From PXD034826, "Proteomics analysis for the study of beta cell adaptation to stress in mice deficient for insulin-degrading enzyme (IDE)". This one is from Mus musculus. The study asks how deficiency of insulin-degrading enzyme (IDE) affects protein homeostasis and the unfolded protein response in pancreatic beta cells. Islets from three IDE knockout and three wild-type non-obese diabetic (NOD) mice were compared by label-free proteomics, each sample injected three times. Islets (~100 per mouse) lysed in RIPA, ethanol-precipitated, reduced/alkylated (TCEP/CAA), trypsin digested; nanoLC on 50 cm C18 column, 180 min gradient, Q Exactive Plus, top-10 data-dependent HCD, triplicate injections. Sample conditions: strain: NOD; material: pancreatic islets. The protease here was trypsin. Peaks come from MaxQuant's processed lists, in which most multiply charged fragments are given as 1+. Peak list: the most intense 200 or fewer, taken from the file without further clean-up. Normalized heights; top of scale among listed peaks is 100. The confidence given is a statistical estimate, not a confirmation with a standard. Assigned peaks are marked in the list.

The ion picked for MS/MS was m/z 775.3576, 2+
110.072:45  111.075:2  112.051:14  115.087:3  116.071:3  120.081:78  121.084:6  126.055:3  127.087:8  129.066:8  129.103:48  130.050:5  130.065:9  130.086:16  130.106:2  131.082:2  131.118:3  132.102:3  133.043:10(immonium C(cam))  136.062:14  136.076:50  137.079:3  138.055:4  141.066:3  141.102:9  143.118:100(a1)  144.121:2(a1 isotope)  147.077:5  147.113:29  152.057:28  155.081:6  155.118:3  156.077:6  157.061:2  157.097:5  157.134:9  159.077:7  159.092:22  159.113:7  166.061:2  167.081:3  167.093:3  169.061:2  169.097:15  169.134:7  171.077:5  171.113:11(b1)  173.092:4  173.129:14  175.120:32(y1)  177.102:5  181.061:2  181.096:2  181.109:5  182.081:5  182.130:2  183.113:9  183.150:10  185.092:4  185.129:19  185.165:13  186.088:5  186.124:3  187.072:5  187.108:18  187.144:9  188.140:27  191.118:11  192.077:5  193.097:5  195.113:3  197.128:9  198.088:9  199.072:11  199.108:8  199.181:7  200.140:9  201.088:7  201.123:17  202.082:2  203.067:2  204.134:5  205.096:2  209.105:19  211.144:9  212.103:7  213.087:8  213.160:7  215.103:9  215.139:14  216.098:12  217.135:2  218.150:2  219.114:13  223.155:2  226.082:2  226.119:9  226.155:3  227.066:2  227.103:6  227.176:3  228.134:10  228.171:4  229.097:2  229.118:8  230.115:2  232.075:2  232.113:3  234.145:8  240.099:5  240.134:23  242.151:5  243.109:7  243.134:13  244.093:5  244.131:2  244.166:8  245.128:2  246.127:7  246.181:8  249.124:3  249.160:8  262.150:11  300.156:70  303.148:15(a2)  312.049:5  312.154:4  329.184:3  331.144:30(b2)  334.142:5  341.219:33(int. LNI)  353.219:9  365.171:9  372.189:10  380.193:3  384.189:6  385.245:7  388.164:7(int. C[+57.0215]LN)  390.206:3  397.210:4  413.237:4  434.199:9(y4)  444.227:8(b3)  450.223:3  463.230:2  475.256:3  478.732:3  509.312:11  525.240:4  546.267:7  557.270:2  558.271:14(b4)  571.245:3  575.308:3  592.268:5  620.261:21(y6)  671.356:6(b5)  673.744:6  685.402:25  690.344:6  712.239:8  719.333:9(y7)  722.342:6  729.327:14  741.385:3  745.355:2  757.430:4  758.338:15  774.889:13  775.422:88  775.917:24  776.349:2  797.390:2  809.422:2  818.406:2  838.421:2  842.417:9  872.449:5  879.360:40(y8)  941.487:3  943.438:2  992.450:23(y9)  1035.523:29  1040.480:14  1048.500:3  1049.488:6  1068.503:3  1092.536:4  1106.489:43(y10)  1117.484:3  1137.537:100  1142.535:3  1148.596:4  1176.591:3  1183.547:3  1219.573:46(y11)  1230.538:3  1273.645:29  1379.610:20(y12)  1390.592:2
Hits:
#1 [+57.0215]-LC[+57.0215]LNIC[+57.0215]VGESGDR (probable, 85%)
Modified residues: carbamidomethylation on the N-terminus, carbamidomethylation on C2 and carbamidomethylation on C6; Calculated mass: 1548.7025 Da; Error: -1.2 ppm; Share of listed intensity explained: 22%; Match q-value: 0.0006; Species: Mus musculus; Order not shown by the fragments: G8-E9, S10-D12